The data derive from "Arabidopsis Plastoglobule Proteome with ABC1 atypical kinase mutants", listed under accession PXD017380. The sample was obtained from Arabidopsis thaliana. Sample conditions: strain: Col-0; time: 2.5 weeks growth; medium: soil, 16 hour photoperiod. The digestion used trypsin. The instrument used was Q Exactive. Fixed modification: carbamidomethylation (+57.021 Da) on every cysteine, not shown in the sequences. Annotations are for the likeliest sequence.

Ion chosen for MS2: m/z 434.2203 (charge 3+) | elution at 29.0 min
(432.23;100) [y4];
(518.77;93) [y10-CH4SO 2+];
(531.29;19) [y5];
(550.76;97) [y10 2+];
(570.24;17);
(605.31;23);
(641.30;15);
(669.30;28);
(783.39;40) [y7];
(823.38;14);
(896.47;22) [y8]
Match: SIGM[Oxidation]IDHVPGMK, 0.90
Modified residues: oxidation on M4
Calculated monoisotopic mass: 1299.6315 Da
Error: +5.8 ppm
Bond coverage: 5 of 11
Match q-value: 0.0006
From protein: Thiamine thiazole synthase, chloroplastic (THI1, Q38814)
Taxon: Arabidopsis thaliana
Precursor neutral mass: 1299.639 Da
Residues whose order the peaks leave open: S1-I2, G3-M4, D6-H7, P9-K12